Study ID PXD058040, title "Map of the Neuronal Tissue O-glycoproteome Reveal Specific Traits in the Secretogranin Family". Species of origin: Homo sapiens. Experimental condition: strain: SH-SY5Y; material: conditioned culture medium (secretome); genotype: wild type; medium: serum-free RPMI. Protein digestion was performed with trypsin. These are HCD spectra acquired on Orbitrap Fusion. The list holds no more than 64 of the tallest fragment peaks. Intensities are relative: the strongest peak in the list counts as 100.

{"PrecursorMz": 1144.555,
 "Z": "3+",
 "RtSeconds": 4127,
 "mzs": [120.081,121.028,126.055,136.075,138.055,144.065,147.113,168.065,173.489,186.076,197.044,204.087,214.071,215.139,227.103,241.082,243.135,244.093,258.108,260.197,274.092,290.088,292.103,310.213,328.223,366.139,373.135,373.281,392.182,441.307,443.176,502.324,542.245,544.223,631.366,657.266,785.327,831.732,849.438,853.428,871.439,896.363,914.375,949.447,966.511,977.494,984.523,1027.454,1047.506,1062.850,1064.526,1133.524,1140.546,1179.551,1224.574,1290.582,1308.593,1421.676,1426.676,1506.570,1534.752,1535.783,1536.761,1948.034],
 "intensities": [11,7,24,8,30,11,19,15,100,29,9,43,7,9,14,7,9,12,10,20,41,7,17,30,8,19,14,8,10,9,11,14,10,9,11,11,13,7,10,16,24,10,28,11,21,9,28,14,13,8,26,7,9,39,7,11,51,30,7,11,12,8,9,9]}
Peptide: LTIIGEEDLPSEEVDQELIEDSQW[Dioxidation]EEILK
Posterior probability: 0.90
Competing matches: none
Mods: dioxidation on W24 | Formula: C149H235N33O59 | Explained intensity: 46% | Cleavages seen: 17 of 28 | Taxon: Homo sapiens | Observed mass: 3430.643 Da
Explained peaks:
y1: 147.113
y2: 260.197
y3: 373.281
y4: 502.324
y5: 631.366
y6: 849.438
y7: 977.494
y8: 1064.526
y9: 1179.551
y10: 1308.593
y11: 1421.676
y12: 1534.752
y20²⁺: 1224.574
b2: 215.139
b3: 328.223
b4: 441.307
b8: 871.439
b9: 984.523
y8-NH3: 1047.506
y10-H2O: 1290.582
b3-H2O: 310.213
b8-H2O: 853.428
b9-H2O: 966.511
internal EL: 243.135
internal DQ: 244.093
internal QE: 258.108
internal DQE: 373.135
internal PSEE: 443.176
internal PSEEV: 542.245